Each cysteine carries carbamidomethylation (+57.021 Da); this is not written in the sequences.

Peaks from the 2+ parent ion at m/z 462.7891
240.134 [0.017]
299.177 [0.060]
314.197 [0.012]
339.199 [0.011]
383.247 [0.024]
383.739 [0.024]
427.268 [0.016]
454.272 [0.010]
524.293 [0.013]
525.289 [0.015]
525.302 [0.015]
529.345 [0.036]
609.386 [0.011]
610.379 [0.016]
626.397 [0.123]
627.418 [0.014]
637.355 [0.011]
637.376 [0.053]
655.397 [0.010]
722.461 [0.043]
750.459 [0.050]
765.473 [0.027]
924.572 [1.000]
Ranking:
1. AARPQIIR (99%)
Modified residues: none | Bond coverage: 6 of 7 | Source protein: Parvulin-like PPIase (CCNA_03163, A0A0H3CAX1) | Residues: 251-258 | Organism: Caulobacter vibrioides | Termini: one end was not made by the enzyme
Fragment assignments:
924.572,precursor
626.397,y5
637.376,b6
750.459,b7
722.461,a7
529.345,y4
765.473,y6-NH3
427.268,y7++
524.293,b5
339.199,internal-PQI
609.386,a6
454.272,precursor-NH3++

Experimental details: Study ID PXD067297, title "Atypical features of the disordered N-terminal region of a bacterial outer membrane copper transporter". organism=Caulobacter vibrioides NA1000. Conditions of this sample: strain: NA1000; medium: PYE. Proteins were digested with trypsin. The measurements were made on timsTOF Pro.